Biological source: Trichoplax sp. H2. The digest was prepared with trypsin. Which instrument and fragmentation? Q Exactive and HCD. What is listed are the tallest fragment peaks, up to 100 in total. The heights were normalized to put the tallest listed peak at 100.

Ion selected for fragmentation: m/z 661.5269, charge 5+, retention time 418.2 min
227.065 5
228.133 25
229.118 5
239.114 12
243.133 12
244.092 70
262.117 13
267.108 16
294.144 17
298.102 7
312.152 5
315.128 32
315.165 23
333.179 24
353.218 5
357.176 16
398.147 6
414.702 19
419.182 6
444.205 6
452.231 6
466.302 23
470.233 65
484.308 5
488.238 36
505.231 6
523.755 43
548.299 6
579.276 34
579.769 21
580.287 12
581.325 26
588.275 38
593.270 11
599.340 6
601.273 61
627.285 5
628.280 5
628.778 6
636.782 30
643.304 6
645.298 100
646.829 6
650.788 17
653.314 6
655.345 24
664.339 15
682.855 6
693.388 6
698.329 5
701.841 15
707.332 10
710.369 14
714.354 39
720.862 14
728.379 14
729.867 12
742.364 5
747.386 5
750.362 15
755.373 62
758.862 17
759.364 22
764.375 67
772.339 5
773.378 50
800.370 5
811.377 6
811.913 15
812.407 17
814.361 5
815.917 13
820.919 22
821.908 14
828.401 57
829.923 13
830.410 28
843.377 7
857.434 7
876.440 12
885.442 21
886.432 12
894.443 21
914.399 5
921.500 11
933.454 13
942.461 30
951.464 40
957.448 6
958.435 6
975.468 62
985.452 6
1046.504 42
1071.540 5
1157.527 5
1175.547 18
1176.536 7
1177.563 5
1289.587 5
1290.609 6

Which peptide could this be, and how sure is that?
#1 ELKLDEFITHTMSLENINEAFNLMHEGK (0.99)

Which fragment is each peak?
228.13,int. NI
229.12,int. LD
239.11,int. TH
243.13,b2
244.09,int. EN
262.12,int. FN
267.11,int. HE
315.13,int. NEA
315.17,y3-H2O
333.18,y3
353.22,b3-H2O
357.18,int. LEN
398.15,int. MHE
414.70,y7++
444.21,int. SLEN
466.30,b4-H2O
470.23,y4
484.31,b4
488.24,y8++
505.23,int. LDEF
523.76,y9++
579.28,y10-H2O++
579.77,y10-NH3++
581.33,b5-H2O
588.28,y10++
599.34,b5
601.27,y5
636.78,y11-NH3++
645.30,y11++
655.35,b11-H2O++
664.34,b11++
701.84,y12++
714.35,y6
720.86,b12-H2O++
728.38,b6
729.87,b12++
758.86,y13++
759.36,y13++ 13C
764.38,b13-H2O++
773.38,b13++
811.38,y7-NH3
820.92,b14-H2O++
828.40,y7
829.92,b14++
857.43,b7-H2O
885.44,b15-H2O++
894.44,b15++
942.46,b16-H2O++
951.46,b16++
957.45,y8-H2O
958.44,y8-NH3
975.47,y8
1046.50,y9
1157.53,y10-H2O
1175.55,y10
1289.59,y11

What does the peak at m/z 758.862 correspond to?
m/z 758.862 is identified as y13++, representing the last 13 residues (NINEAFNLMHEGK), charge 2+.

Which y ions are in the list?
y3, y4, y5, y6, y7, y8, y9, y10, y11, y12 and y13.

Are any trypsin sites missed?
Missed cleavage count: 1; located after K3.

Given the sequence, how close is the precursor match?
Theory gives m/z 661.5263; the error is then +0.9 ppm.